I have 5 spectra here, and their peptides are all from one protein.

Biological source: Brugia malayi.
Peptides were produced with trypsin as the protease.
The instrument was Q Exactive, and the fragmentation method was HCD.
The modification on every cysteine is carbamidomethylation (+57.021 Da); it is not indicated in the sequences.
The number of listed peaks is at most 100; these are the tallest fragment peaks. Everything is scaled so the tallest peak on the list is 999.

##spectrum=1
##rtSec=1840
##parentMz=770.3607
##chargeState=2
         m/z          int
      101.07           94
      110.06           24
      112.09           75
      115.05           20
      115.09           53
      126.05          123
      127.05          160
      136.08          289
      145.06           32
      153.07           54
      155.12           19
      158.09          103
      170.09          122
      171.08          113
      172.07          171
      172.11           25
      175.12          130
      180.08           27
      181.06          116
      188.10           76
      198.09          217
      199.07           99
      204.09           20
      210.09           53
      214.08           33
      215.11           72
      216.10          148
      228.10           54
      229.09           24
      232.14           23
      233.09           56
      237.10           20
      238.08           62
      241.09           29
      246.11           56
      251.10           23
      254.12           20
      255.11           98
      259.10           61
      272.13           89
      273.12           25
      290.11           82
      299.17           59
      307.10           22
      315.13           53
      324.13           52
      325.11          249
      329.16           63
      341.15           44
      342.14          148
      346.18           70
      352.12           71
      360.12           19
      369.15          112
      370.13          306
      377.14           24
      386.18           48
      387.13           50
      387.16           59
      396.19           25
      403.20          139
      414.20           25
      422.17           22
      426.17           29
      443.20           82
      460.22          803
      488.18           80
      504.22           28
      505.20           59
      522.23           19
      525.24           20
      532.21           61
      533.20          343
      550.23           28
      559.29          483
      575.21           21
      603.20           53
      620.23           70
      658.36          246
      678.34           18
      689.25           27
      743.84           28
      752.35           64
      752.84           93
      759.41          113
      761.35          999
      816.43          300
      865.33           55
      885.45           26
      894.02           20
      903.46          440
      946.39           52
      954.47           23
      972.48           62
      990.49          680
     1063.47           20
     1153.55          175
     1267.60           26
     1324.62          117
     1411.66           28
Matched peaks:
a1: 101.07
immonium R-NH3: 112.09
internal-GG: 115.05
internal-SG-H2O: 127.05
immonium Y: 136.08
internal-SG: 145.06
y1-NH3: 158.09
internal-GN: 172.07
y1: 175.12
a2: 188.10
b2-H2O: 198.09
b2-NH3: 199.07
y2-NH3: 215.11
b2: 216.10
internal-SGT-H2O: 228.10
internal-GGGG: 229.09
y2: 232.14
internal-YS-H2O: 233.09
internal-SGN-H2O: 241.09
internal-SGT: 246.11
internal-YS: 251.10
b3-H2O: 255.11
internal-SGN: 259.10
y3-NH3: 272.13
b3: 273.12
y4-NH3: 329.16
y4: 346.18
b4-H2O: 369.15
b4-NH3: 370.13
y5-NH3: 386.18
b4: 387.16
y5: 403.20
internal-SGNY: 422.17
y6-NH3: 443.20
y6: 460.22
a5: 522.23
b5-H2O: 532.21
b5-NH3: 533.20
b5: 550.23
y7: 559.29
b6-NH3: 620.23
y8: 658.36
y9: 759.41
p-H2O++: 761.35
y10: 816.43
b9-NH3: 865.33
y11-H2O: 885.45
y11: 903.46
y12-H2O: 972.48
y12: 990.49
b11-NH3: 1063.47
y13: 1153.55
y14: 1267.60
y15: 1324.62
y16: 1411.66
Hits:
1. QSGNYSSGTVVGGGGGR | 0.99

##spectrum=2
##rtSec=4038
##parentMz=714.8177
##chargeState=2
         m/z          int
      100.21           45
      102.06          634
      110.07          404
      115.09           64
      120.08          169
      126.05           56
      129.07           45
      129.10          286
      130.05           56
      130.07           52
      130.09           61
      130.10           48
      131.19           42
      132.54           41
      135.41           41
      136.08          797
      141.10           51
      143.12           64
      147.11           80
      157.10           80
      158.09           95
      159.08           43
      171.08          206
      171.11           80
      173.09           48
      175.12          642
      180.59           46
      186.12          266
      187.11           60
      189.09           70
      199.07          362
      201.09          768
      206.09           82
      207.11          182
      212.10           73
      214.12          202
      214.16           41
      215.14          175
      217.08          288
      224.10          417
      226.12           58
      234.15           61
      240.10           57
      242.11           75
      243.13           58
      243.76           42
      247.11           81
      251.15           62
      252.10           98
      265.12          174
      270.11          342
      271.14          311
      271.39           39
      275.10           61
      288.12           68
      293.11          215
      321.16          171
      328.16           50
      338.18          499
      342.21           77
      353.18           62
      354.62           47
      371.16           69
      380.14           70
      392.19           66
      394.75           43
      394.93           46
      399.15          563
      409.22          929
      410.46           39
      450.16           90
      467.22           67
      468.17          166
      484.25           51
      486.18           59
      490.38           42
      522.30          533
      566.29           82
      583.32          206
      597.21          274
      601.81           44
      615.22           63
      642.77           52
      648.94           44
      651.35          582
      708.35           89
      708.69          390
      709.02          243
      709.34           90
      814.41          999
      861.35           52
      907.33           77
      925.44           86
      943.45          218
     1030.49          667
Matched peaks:
immonium E: 102.06
immonium Y: 136.08
y1-NH3: 158.09
internal-SA: 159.08
a2: 171.08
internal-AE-CO: 173.09
y1: 175.12
internal-ES-CO: 189.09
b2: 199.07
internal-AE: 201.09
internal-EI-CO: 215.14
internal-ES: 217.08
a3: 242.11
internal-EI: 243.13
b3-H2O: 252.10
internal-EY-CO: 265.12
b3: 270.11
internal-EY-H2O: 275.10
internal-SAE: 288.12
internal-EY: 293.11
y2-NH3: 321.16
y2: 338.18
a4: 371.16
internal-SEY: 380.14
y3-NH3: 392.19
b4: 399.15
y3: 409.22
b5-H2O: 468.17
b5: 486.18
y4: 522.30
b6-H2O: 597.21
b6: 615.22
y5: 651.35
y6: 814.41
b8: 907.33
y7-H2O: 925.44
y7: 943.45
y8: 1030.49
Hits:
1. [Gln->pyro-Glu]-QSAESEYEIAYR | 0.99

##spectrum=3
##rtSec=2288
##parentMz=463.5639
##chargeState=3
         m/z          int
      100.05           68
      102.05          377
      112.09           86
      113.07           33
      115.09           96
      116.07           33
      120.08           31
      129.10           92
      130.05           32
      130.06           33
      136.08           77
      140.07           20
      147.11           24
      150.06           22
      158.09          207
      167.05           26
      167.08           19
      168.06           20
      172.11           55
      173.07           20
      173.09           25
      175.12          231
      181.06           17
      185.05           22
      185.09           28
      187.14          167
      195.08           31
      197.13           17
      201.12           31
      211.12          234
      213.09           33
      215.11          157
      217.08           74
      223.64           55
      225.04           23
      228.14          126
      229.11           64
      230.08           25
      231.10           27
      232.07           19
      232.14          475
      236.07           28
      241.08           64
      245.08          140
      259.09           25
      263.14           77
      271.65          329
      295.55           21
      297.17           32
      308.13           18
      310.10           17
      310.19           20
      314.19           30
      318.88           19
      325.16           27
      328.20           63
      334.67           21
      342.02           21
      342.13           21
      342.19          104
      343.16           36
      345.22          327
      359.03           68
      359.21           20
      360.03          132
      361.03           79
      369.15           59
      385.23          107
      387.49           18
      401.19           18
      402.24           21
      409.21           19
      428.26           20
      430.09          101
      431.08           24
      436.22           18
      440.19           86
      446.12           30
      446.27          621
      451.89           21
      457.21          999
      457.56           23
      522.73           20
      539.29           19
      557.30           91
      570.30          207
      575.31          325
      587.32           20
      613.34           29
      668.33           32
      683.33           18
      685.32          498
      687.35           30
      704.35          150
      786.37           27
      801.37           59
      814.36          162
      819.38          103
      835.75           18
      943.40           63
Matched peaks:
immonium E: 102.05
immonium R-NH3: 112.09
y1-NH3: 158.09
y1: 175.12
b2-NH3: 211.12
internal-ET-H2O: 213.09
y2-NH3: 215.11
internal-DE-CO: 217.08
y4++: 223.64
b2: 228.14
b4++: 229.11
internal-ND: 230.08
internal-ET: 231.10
y2: 232.14
internal-EE-H2O: 241.08
internal-DE: 245.08
internal-EE: 259.09
a3: 314.19
b3-NH3: 325.16
y3-NH3: 328.20
b3: 342.19
b6++: 343.16
y3: 345.22
y7-H2O++: 401.19
y4-H2O: 428.26
b4-NH3: 440.19
y4: 446.27
b4: 457.21
p-H2O+++: 457.56
b9++: 522.73
y5-H2O: 557.30
b5: 570.30
y5: 575.31
b6: 685.32
y6: 704.35
a7: 786.37
y7-H2O: 801.37
b7: 814.36
y7: 819.38
b8: 943.40
Hits:
1. ARNDLDEETLGR | 0.99

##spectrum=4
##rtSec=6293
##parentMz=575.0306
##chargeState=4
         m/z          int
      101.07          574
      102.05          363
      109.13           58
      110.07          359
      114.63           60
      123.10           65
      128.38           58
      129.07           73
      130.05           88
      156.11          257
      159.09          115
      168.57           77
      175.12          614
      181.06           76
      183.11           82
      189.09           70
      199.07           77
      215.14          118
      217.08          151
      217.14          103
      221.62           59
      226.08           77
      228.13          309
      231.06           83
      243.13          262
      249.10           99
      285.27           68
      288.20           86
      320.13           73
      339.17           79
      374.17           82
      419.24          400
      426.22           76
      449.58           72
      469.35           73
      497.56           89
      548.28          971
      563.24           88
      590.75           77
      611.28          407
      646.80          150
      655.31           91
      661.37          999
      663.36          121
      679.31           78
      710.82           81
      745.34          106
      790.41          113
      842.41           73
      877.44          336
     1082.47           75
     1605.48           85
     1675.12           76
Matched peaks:
immonium Q: 101.07
immonium E: 102.05
immonium H: 110.07
immonium W: 159.09
y1: 175.12
internal-SE-CO: 189.09
internal-SE-H2O: 199.07
internal-EL-CO: 215.14
internal-SE: 217.08
b2: 228.13
internal-DD: 231.06
internal-EL: 243.13
y2: 288.20
b3-NH3: 339.17
internal-LEM: 374.17
y3: 419.24
y4: 548.28
b10++: 611.28
b11++: 646.80
y5: 661.37
b12++: 710.82
b13-H2O++: 745.34
y6: 790.41
y7: 877.44
Hits:
1. INQWQHAIDDAQSELEMLR | 0.99

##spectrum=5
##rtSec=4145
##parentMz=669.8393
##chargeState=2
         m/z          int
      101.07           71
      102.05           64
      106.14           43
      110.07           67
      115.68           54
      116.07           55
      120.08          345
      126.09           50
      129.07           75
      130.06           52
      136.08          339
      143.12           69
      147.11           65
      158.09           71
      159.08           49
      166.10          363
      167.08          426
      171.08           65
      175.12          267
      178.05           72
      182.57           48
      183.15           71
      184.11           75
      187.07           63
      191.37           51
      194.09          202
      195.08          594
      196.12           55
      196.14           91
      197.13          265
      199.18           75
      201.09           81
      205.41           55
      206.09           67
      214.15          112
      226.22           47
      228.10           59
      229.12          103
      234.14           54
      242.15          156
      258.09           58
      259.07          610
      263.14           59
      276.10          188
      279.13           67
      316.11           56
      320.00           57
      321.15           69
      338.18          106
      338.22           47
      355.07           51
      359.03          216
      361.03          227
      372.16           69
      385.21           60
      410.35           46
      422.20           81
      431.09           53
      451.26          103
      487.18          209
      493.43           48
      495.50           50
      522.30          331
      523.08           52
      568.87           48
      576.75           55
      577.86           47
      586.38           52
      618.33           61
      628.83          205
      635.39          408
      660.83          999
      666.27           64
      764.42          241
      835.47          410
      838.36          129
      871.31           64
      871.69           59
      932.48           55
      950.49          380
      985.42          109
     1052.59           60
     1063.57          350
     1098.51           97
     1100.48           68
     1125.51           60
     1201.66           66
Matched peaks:
a1: 101.07
immonium E: 102.05
immonium Y: 136.08
y1-NH3: 158.09
internal-DA-CO: 159.08
y1: 175.12
internal-DA: 187.07
internal-AE: 201.09
internal-LD: 229.12
b2-H2O: 258.09
b2-NH3: 259.07
b2: 276.10
internal-DAE: 316.11
y2-NH3: 321.15
y2: 338.18
b3-NH3: 372.16
internal-AEIA: 385.21
y3: 451.26
b4-NH3: 487.18
y4: 522.30
y5: 635.39
p-H2O++: 660.83
y6: 764.42
y7: 835.47
y8-H2O: 932.48
y8: 950.49
y9: 1063.57
Hits:
1. QM[Oxidation]LDAEIAIYR | 0.99
Probably mixed in: QLLFTAGDEMSK [z=2] - y1 147.11, y2 234.14, b2 242.15, y6 666.27, y8 838.36, y9 985.42, y10 1098.51

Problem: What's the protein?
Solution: BMA-IFB-1, isoform b (bma-ifb-1, A0A0J9XVJ6).

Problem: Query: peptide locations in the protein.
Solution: QSAESEYEIAYR (6-17), QSGNYSSGTVVGGGGGR (32-48), INQWQHAIDDAQSELEMLR (186-204), ARNDLDEETLGR (231-242), QMLDAEIAIYR (415-425).

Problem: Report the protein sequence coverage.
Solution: The sequence coverage is 71 of 591 residues, equal to 12%.